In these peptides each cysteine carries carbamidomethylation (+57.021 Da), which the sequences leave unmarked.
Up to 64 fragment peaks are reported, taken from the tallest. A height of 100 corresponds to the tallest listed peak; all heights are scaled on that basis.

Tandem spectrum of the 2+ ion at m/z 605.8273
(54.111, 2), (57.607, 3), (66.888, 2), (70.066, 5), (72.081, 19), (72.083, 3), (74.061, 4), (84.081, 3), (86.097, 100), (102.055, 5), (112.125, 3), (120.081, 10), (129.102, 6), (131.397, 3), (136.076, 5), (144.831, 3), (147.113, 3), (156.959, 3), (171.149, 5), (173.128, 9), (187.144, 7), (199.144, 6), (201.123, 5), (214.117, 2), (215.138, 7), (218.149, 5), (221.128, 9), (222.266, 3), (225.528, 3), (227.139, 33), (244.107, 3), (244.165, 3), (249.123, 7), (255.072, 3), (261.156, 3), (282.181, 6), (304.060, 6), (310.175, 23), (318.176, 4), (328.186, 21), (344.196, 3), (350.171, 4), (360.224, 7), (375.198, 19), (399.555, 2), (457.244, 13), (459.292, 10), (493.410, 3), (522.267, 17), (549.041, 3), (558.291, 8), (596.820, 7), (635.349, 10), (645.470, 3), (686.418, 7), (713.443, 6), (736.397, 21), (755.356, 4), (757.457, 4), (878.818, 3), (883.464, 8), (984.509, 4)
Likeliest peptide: [Acetyl]-ALTFTIFGGGGK
Confidence: very strong
Runners-up: none
Precursor error: +0.6 ppm
Matched intensity: 69%
Cleavages seen: 9 of 11
Source protein: NAD(P)-binding domain-containing protein (CNAG_00932, J9VL37)
Residues: 2-13
Organism: Cryptococcus neoformans
Neutral mass: 1209.640 Da
Order not shown by the fragments: A1-L2
Assignments:
| m/z | ion |
|---|---|
| 74.061 | immonium T |
| 84.081 | immonium K-NH3 |
| 86.097 | immonium L/I |
| 120.081 | immonium F |
| 129.102 | y1-H2O |
| 147.113 | y1 |
| 187.144 | internal LT-CO |
| 199.144 | a2 |
| 215.138 | internal LT |
| 221.128 | internal TF-CO |
| 227.139 | b2 |
| 249.123 | internal TF |
| 261.156 | y3 |
| 310.175 | b3-H2O |
| 318.176 | y4 |
| 328.186 | b3 |
| 350.171 | internal TFT |
| 375.198 | y5 |
| 457.244 | b4-H2O |
| 522.267 | y6 |
| 558.291 | b5-H2O |
| 596.820 | prec-H2O++ |
| 635.349 | y7 |
| 736.397 | y8 |
| 883.464 | y9 |
| 984.509 | y10 |
Probably mixed in: GWKETEESLANLVAAAK [z=3] - y2 218.149, b2 244.107, y4 360.224, y5 459.292, y7 686.418, y8 757.457

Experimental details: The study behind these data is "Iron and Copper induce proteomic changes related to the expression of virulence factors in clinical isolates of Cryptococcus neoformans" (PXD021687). Sample species: Cryptococcus neoformans VNI. Conditions of this sample: strain: clinical isolate 2807 (VNI); material: cytoplasmic protein extract of yeast cells; medium: minimal medium. enzyme=trypsin. Data acquired on Q Exactive HF.